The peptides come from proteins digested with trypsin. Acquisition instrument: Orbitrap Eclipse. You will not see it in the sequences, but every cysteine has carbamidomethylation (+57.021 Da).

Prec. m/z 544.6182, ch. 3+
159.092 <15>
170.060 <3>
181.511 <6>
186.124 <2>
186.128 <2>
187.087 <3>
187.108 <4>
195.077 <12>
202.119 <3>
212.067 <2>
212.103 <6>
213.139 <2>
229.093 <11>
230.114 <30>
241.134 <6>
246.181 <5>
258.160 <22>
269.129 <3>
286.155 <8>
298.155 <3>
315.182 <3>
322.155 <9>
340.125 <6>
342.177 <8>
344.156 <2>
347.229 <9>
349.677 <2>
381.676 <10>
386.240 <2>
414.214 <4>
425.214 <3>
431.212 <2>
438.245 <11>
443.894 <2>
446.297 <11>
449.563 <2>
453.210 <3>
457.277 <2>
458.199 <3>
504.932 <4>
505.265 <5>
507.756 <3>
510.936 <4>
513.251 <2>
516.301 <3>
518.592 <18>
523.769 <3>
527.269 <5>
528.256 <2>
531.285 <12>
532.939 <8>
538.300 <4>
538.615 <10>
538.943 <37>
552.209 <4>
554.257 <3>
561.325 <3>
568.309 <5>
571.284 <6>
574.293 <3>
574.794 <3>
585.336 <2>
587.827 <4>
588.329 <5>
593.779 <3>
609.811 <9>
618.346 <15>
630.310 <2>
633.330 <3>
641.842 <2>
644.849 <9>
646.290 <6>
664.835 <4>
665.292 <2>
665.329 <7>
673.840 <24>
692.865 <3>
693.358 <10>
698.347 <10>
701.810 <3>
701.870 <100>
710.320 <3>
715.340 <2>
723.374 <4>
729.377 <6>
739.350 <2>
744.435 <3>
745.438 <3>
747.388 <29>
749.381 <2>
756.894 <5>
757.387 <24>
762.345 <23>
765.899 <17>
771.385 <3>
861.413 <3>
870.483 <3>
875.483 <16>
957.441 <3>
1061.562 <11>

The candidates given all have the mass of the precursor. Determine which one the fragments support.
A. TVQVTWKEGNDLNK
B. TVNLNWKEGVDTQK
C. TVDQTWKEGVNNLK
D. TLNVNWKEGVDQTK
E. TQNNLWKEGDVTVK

TQNNLWKEGDVTVK, labeled E.

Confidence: confident
Peak identities:
  159.092 imm(W)
  202.119 a2
  212.103 b2-H2O
  229.093 internal-NN
  230.114 b2
  246.181 y2
  315.182 internal-WK
  342.177 internal-NNL
  344.156 b3
  347.229 y3
  414.214 internal-NLW
  438.245 y8++
  446.297 y4
  458.199 b4
  507.756 b8++
  510.936 y13+++
  528.256 internal-NNLW
  531.285 y9++
  538.615 parent-H2O+++
  538.943 parent-NH3+++
  554.257 b5-NH3
  561.325 y5
  571.284 b5
  587.827 y10++
  588.329 y10++ M+1
  593.779 b10++
  618.346 y6
  644.849 y11++
  692.865 y12-H2O++
  693.358 y12-NH3++
  701.870 y12++
  729.377 y7-H2O
  739.350 b6-H2O
  747.388 y7
  756.894 y13-H2O++
  757.387 y13-NH3++
  765.899 y13++
  875.483 y8
  1061.562 y9